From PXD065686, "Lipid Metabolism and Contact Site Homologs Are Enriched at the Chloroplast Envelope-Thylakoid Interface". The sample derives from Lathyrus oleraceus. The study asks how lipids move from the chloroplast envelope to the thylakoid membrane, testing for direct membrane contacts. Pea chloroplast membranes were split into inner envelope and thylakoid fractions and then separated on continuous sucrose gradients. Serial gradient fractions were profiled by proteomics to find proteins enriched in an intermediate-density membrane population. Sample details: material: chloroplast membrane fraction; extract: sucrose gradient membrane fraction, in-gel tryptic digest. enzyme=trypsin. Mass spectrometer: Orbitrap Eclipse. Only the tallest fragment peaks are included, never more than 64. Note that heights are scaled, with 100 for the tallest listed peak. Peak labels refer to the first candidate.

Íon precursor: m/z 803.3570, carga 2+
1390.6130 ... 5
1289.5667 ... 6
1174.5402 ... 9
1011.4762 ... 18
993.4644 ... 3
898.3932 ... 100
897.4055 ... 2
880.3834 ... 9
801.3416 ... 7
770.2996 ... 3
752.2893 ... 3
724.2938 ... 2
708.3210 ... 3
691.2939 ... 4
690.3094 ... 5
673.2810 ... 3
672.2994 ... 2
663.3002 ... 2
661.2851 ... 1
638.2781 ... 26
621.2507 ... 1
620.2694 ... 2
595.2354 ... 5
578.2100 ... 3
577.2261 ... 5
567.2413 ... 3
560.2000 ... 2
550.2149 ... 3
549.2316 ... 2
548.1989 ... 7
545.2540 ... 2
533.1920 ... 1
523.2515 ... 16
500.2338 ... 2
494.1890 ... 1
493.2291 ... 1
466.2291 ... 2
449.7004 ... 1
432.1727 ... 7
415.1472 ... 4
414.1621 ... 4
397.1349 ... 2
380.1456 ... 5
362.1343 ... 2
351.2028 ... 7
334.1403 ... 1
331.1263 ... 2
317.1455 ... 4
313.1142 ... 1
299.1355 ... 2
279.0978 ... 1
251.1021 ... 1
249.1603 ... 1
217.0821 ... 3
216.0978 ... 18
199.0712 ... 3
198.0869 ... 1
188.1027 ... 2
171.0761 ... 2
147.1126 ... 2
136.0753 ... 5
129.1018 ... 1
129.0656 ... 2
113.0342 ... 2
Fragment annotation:
m/z 898.3932: y8
m/z 638.2781: y6
m/z 216.0978: b2
m/z 1011.4762: y9
m/z 523.2515: y5
m/z 880.3834: y8-H2O
m/z 1174.5402: y10
m/z 351.2028: y3
m/z 432.1727: b4
m/z 801.3416: y7
m/z 548.1989: int. PYN(deam)GD
m/z 1289.5667: y11
m/z 577.2261: b5-H2O
m/z 136.0753: immonium Y
m/z 380.1456: int. TDY
m/z 595.2354: b5
m/z 1390.6130: y12
m/z 690.3094: b6-H2O
m/z 415.1472: b4-NH3
m/z 317.1455: b3
m/z 691.2939: b6-NH3
m/z 414.1621: b4-H2O
m/z 578.2100: b5-NH3
m/z 567.2413: a5
m/z 199.0712: b2-NH3
m/z 217.0821: int. TD
m/z 708.3210: b6
m/z 993.4644: y9-H2O
m/z 620.2694: y6-H2O
m/z 362.1343: int. TDY-H2O
m/z 466.2291: y4
m/z 331.1263: int. NTD
m/z 299.1355: b3-H2O
m/z 188.1027: a2
m/z 147.1126: y1
m/z 494.1890: int. NTDY
m/z 251.1021: int. DY-CO
m/z 493.2291: int. TDYL
m/z 313.1142: int. NTD-H2O
m/z 621.2507: y6-NH3
m/z 449.7004: y8^2
m/z 129.1018: y1-H2O
m/z 198.0869: b2-H2O
m/z 279.0978: int. DY
Best candidate: TNTDYLPYN(deam)GDGFK, confident
Calculated mass: 1604.6995 Da
Backbone bonds with an ion: 11 of 13
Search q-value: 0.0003
Neutral mass: 1604.699 Da